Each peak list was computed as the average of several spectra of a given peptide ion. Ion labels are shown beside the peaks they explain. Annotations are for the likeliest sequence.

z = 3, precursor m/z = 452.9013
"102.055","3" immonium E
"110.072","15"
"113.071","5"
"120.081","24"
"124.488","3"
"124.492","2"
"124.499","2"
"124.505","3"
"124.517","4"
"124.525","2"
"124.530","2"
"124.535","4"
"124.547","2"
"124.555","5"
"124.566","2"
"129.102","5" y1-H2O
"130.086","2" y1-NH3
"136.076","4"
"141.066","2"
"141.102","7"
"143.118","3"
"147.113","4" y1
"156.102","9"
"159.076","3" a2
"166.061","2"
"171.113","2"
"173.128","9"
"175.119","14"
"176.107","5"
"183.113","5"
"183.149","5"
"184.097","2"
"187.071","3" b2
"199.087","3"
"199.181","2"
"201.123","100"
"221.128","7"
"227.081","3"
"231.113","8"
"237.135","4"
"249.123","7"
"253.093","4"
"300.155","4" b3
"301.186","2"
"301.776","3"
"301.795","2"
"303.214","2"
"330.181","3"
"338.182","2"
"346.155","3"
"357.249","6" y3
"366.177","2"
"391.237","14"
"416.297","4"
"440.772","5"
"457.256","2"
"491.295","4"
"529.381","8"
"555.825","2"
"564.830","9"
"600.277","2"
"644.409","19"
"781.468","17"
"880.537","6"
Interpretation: GEIIDEDDLPIK
Probability: 0.90
Chemical formula: C59H97N13O23
Monoisotopic mass: 1355.6820 Da
Intensity explained: 7%
Bond coverage: 4 of 11
Protein: Serine--tRNA ligase (serS, P0A8L1)
Protein positions: 248-259
Residues whose order the peaks leave open: G1-E2, I4-L9, P10-I11

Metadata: Taxon: Escherichia coli. Ions fragmented via HCD.